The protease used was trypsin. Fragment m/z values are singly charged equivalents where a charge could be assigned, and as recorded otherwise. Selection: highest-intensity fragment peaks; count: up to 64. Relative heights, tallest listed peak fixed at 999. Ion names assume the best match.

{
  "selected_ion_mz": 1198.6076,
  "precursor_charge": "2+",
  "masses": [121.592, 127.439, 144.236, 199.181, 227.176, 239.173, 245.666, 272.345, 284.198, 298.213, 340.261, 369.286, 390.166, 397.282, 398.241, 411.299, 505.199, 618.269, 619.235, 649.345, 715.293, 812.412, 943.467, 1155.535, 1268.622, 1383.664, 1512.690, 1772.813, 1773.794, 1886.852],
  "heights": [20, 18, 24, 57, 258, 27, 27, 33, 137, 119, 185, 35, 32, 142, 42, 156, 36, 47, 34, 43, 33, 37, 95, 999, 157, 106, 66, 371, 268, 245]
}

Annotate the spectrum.
y6 at 649.35, y7 at 812.41, y8 at 943.47, y10 at 1155.54, y11 at 1268.62, y12 at 1383.66, y13 at 1512.69, y15 at 1772.81, y16 at 1886.85, b2 at 227.18, b3 at 340.26, b4 at 411.30, a2 at 199.18, int LAV at 284.20, int LLA at 298.21, int PYE at 390.17, int LLAV at 397.28, int LAVN at 398.24

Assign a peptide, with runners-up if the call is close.
ILLAVNPYEDIPDMYSSNTIK
Probability: 0.99

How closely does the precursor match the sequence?
Expected m/z 1198.6063; deviation +1.1 ppm.

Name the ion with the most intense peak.
mz=1155.535; ion=y10; description=the last 10 residues (PDMYSSNTIK), charge 1+

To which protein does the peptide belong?
Myosin heavy chain 95F isoform X1 (LOC113500466, A0A7E5W9C5, Trichoplusia ni), residues 93 to 113.

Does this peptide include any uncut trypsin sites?
No.